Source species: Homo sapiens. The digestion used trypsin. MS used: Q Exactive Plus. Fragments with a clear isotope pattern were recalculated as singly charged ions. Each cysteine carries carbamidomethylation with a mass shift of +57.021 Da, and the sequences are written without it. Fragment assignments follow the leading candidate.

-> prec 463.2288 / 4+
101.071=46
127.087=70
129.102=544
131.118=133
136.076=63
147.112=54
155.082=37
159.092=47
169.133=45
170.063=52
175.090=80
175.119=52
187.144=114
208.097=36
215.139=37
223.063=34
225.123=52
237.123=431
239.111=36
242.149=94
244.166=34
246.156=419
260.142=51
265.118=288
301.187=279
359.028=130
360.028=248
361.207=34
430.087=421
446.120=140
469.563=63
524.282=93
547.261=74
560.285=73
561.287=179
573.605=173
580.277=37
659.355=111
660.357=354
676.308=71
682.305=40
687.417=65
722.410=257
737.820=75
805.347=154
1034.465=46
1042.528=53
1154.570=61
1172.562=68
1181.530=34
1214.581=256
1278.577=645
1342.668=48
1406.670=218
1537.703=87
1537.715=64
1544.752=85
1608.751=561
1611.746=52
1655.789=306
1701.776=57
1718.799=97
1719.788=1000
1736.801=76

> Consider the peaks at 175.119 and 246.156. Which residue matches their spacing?
The separation is 71.037, consistent with alanine (A) at residue mass 71.037.

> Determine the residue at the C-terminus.
Residue: arginine (R).

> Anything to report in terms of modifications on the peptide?
Yes. Modification entry: oxidation on M7.

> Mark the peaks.
- 175.119: y1 +R
- 246.156: y2 +A
- 547.261: y4 +WD
- 676.308: y5 +E
- 805.347: y6 +E
- 1181.530: y9 +M[+15.9949]TK
- 1278.577: y10 +P
- 1406.670: y11 +K
- 469.563: y11+++
- 1537.715: y12 +M
- 1608.751: y13 +A
- 1736.801: y14 +Q
- 242.149: b2 +IQ
- 1214.581: y10-CH4SO
- 1342.668: y11-CH4SO
- 1544.752: y13-CH4SO
- 1718.799: y14-H2O
- 1719.788: y14-NH3
- 225.123: b2-NH3
- 101.071: imm(Q)
- 159.092: imm(W)

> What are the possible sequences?
1) IQAMKPM[+15.9949]TKEEWDAR (0.98)

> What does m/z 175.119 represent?
For m/z 175.119, the assignment is y1: the last residue (R), charge 1+.